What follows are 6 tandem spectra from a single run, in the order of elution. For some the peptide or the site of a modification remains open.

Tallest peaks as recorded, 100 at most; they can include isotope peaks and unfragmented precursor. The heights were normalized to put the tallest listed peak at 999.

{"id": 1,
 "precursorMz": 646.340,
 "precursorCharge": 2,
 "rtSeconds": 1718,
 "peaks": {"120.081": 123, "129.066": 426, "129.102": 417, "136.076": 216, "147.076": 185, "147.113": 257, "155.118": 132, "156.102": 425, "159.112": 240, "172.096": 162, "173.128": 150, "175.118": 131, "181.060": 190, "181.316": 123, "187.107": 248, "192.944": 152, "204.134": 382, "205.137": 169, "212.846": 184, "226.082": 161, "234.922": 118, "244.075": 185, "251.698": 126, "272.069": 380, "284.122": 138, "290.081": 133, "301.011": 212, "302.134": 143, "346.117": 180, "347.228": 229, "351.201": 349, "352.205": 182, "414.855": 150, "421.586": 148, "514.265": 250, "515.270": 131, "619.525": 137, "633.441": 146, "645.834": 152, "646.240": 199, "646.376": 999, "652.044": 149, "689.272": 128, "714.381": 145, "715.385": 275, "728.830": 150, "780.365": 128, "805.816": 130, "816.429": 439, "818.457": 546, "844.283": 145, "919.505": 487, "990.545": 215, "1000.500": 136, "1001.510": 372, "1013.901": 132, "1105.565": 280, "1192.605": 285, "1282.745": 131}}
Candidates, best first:
* VSDATGSLK(lac)VDK	very likely, 85%
Modifications: lactylation on K9
Intensity explained: 24%
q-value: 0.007
Precursor neutral mass: 1290.665 Da
Marked peaks:
147.113 → y1
818.457 → y7
919.505 → y8
990.545 → y9
1105.565 → y10
1192.605 → y11
187.107 → b2
302.134 → b3
129.102 → y1-H2O
284.122 → b3-H2O
159.112 → a2

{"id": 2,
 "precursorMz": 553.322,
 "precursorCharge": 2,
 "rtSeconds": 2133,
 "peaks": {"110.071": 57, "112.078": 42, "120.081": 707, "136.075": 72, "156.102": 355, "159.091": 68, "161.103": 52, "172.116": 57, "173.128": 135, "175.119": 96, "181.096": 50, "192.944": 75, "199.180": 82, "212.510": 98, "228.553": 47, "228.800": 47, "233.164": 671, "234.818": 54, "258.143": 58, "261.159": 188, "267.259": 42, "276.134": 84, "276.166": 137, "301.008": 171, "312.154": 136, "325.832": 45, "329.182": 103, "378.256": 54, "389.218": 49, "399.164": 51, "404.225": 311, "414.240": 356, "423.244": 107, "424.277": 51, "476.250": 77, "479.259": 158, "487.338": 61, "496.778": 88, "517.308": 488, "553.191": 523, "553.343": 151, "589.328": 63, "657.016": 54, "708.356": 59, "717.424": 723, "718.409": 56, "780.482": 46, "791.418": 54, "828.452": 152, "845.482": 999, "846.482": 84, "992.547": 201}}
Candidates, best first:
* LFQK(lac)IQTR	very likely, 90%
Modifications: lactylation on K4
Intensity explained: 65%
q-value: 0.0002
Precursor neutral mass: 1104.629 Da
Marked peaks:
175.119 → y1
276.166 → y2
404.225 → y3
517.308 → y4
717.424 → y5
845.482 → y6
423.244 → y6^2
992.547 → y7
496.778 → y7^2
261.159 → b2
389.218 → b3
589.328 → b4
828.452 → y6-NH3
414.240 → y6-H2O^2
233.164 → a2
276.134 → internal FQ
329.182 → internal QK(lac)
476.250 → internal FQK(lac)
120.081 → imm. F
846.482 → y6 M+1

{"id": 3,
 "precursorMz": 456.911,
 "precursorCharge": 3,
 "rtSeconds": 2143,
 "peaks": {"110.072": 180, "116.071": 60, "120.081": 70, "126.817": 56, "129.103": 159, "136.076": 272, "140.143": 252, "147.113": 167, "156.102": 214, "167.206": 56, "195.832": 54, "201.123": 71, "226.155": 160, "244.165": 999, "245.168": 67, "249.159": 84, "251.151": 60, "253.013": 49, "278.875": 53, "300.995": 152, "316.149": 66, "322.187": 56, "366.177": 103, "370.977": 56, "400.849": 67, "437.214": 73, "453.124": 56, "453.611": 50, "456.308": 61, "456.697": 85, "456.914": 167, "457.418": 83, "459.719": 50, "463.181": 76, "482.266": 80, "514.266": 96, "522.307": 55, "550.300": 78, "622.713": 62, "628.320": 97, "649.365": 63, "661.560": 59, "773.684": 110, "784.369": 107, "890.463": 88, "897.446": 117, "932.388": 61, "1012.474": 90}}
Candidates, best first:
* LDIHAIM(ox)K(lac)DPK	likely, 75%
Precursor neutral mass: 1367.711 Da
Marked peaks:
147.113 → y1
244.165 → y2
890.463 → y7
514.266 → y8^2
628.320 → y10^2
550.300 → b5
129.103 → y1-H2O
226.155 → y2-H2O
482.266 → y8-CH4SO^2
201.123 → a2
456.914 → parent^3
322.187 → internal IHA
366.177 → internal DIH
437.214 → internal DIHA
110.072 → imm. H
245.168 → y2 M+1

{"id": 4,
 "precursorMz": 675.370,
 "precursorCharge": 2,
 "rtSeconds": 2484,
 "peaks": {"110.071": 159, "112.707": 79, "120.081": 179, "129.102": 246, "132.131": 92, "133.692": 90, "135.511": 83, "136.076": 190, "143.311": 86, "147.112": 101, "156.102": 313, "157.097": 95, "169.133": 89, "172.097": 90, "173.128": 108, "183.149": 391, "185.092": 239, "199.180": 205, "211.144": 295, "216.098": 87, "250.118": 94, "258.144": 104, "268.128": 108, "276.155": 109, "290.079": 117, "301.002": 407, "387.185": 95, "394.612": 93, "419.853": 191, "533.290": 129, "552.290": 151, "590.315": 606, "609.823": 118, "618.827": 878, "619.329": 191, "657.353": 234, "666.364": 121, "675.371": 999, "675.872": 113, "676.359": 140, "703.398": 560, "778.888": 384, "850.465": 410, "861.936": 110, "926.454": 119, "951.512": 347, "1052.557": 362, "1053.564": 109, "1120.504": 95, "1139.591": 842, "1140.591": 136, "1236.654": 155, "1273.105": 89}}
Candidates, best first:
* LPSTTFIGGK(lac)EK	very likely, 90%
Modifications: lactylation on K10
Intensity explained: 66%
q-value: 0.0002
Precursor neutral mass: 1348.725 Da
Marked peaks:
147.112 → y1
276.155 → y2
533.290 → y4
590.315 → y5
703.398 → y6
850.465 → y7
951.512 → y8
1052.557 → y9
1139.591 → y10
1236.654 → y11
618.827 → y11^2
211.144 → b2
129.102 → y1-H2O
258.144 → y2-H2O
609.823 → y11-H2O^2
183.149 → a2
666.364 → parent-H2O^2
675.371 → parent^2
157.097 → internal PS-CO
185.092 → internal PS
387.185 → internal GK(lac)E
120.081 → imm. F
619.329 → y11^2 M+1
675.872 → parent^2 M+1
1053.564 → y9 M+1
1140.591 → y10 M+1

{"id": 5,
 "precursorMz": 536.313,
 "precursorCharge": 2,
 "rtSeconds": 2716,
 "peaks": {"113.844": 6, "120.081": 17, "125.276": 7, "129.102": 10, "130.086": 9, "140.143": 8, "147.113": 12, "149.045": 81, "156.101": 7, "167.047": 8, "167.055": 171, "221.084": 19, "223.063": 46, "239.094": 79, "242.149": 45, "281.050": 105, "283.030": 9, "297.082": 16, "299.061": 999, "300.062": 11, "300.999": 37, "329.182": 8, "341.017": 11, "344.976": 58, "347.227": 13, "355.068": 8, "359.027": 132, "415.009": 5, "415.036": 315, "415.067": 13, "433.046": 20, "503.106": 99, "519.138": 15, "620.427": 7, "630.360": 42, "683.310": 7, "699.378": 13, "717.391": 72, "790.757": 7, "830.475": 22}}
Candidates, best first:
* GALISPWK(lac)K	toss-up, 40%
Precursor neutral mass: 1070.611 Da
Marked peaks:
147.113 → y1
347.227 → y2
630.360 → y4
717.391 → y5
830.475 → y6
242.149 → b3
129.102 → y1-H2O
130.086 → y1-NH3
699.378 → y5-H2O

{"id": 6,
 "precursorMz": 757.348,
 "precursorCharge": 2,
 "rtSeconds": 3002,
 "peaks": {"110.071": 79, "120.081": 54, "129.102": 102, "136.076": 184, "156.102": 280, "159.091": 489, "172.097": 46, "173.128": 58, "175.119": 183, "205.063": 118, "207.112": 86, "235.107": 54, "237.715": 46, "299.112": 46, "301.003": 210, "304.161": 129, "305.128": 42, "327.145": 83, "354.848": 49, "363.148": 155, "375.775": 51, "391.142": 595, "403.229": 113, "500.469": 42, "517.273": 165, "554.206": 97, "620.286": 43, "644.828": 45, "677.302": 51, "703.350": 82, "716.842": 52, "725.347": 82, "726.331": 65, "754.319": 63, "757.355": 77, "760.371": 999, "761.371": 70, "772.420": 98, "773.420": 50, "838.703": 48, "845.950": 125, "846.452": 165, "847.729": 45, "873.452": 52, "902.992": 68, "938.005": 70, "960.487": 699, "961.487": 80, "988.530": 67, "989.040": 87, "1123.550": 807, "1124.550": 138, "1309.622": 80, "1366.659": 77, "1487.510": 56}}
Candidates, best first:
* M(ox)GWYK(lac)GWNVER	very likely, 90%
Modifications: oxidation on M1 and lactylation on K5
Intensity explained: 69%
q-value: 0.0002
Precursor neutral mass: 1512.681 Da
Marked peaks:
175.119 → y1
304.161 → y2
403.229 → y3
517.273 → y4
703.350 → y5
760.371 → y6
960.487 → y7
1123.550 → y8
1309.622 → y9
1366.659 → y10
205.063 → b2
391.142 → b3
554.206 → b4
754.319 → b5
327.145 → b3-CH4SO
363.148 → a3
726.331 → a5
725.347 → parent-CH4SO^2
136.076 → imm. Y
159.091 → imm. W
761.371 → y6 M+1
961.487 → y7 M+1
1124.550 → y8 M+1

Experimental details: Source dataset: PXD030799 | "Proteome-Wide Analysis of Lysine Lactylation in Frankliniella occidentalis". Material from Frankliniella sp. BIOUG14947-G11 was analysed. Sample conditions: material: whole insect; extract: anti-lactyllysine immunoaffinity enrichment. Protease: trypsin. Run on Q Exactive HF, fragmented with HCD.